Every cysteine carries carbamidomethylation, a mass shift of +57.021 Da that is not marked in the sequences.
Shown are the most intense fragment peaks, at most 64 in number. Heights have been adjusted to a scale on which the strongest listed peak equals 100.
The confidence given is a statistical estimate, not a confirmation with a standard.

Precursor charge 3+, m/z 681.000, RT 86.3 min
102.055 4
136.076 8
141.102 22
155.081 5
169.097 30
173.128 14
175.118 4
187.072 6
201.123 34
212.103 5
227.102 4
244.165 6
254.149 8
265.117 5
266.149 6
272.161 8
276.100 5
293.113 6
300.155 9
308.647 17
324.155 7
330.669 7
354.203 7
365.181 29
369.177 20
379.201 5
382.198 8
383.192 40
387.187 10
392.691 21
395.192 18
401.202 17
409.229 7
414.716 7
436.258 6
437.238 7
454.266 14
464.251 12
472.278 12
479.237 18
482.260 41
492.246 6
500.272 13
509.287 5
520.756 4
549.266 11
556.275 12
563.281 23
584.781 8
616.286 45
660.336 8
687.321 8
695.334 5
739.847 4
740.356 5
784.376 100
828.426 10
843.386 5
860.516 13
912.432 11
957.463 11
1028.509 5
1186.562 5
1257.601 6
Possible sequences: {"APPEPAPPAEATGAPAPSRPC": "98%"}
Modified residues: only the fixed ones | Molecular formula: C88H137N25O29S | Calculated monoisotopic mass: 2039.9735 Da | Backbone bonds with an ion: 15 of 20 | Source protein: Matrix-remodeling-associated protein 7 (MXRA7, P84157) | Organism: Homo sapiens | Observed mass: 2039.978 Da
Marked peaks: imm. E (102.06) | a2 (141.10) | b2 (169.10) | int PE (227.10) | b3 (266.15) | y2 (276.10) | y5^2+ (308.65) | int PPE (324.16) | int PAEA (369.18) | y7^2+ (392.69) | b4 (395.19) | a5 (464.25) | b5 (492.25) | b6 (563.28) | y5 (616.29) | b7 (660.34) | y6 (687.32) | y15^2+ (739.85) | y7 (784.38) | b9 (828.43) | y9 (912.43) | b10 (957.46) | b11 (1028.51) | b13 (1186.56) | b14 (1257.60)

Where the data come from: Taxonomy: Homo sapiens. Sample conditions: material: colorectal tissue, microdissected cells (FFPE); clinical group: normal mucosa. MS2 fragmentation method: HCD.